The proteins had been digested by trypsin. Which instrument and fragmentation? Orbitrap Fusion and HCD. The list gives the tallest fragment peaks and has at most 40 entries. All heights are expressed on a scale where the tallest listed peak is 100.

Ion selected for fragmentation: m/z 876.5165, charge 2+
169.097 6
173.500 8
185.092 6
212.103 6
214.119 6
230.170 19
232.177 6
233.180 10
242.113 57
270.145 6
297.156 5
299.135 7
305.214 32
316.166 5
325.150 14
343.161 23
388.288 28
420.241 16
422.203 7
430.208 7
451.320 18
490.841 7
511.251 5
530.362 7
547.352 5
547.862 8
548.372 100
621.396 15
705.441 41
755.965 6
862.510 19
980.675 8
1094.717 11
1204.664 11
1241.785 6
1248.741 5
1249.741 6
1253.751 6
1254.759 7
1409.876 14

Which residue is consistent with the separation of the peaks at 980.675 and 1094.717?
The step is 114.042; asparagine (N) has residue mass 114.043 and matches it.

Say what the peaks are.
{"int(PA)": 169.10, "a2": 214.12, "b2": 242.11, "int(TPA)": 270.15, "whole tag": 305.21, "int(PAF)": 316.17, "b3-H2O": 325.15, "b3": 343.16, "b4-H2O": 422.20, "int(PAFN)": 430.21, "y1": 451.32, "b5": 511.25, "y2-H2O": 530.36, "int(NK[+304.2071])": 547.35, "y2": 548.37, "y5++": 621.40, "y7++": 705.44, "y8++": 755.97, "int(PAFNK[+304.2071])": 862.51, "y3": 980.68, "y4": 1094.72, "b8": 1204.66, "y5": 1241.79, "y7": 1409.88}

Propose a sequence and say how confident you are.
[+42.0106]-AQTPAFNK[+304.2071]PK[+304.2071], 0.99

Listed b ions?
b2, b3, b5 and b8.

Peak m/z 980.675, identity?
Peak at m/z 980.675, assigned y3: the last 3 residues (KPK), charge 1+.

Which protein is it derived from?
Adenosine deaminase (Ada, Q920P6), residues 2 to 11.

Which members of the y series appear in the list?
y1, y2, y3, y4, y5, y7 and y8.